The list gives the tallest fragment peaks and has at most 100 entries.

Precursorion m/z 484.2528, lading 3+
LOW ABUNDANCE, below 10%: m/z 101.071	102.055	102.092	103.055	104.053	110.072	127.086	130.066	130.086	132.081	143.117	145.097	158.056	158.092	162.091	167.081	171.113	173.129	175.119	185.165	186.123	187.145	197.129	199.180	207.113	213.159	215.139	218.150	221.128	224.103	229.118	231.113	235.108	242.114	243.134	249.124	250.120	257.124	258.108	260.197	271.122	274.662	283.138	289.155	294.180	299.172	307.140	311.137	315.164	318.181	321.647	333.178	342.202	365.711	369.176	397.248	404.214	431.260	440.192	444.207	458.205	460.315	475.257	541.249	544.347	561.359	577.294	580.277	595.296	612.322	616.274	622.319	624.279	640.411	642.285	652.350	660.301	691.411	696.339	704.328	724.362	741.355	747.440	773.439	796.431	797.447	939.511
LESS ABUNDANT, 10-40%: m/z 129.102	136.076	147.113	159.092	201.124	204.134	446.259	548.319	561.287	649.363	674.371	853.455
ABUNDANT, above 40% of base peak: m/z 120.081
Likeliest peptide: FSGPSTTVIDLEGK
Estimated confidence: 99%
Calculated monoisotopic mass: 1449.7351 Da | Mass error: +1.0 ppm | Precursor neutral mass: 1449.737 Da
Peaks accounted for: imm. E = 102.055, imm. F = 120.081, y1-H2O = 129.102, y1-NH3 = 130.086, y1 = 147.113, y2-H2O = 186.123, y2 = 204.134, a2 = 207.113, internal-SGP-H2O = 224.103, b2 = 235.108, internal-SGP = 242.114, y3-H2O = 315.164, y3 = 333.178, internal-IDL = 342.202, y4 = 446.259, b5-H2O = 458.205, y5 = 561.287, b7-H2O = 660.301, y6 = 674.371, y7 = 773.439

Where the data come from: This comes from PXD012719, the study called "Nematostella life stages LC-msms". This one is from Nematostella vectensis. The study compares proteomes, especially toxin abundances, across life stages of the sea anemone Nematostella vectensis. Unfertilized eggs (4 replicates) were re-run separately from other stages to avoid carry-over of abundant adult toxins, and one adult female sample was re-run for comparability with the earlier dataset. Proteolytic enzyme: trypsin. Mass spectrometer: Q Exactive. Fragmentation method: HCD.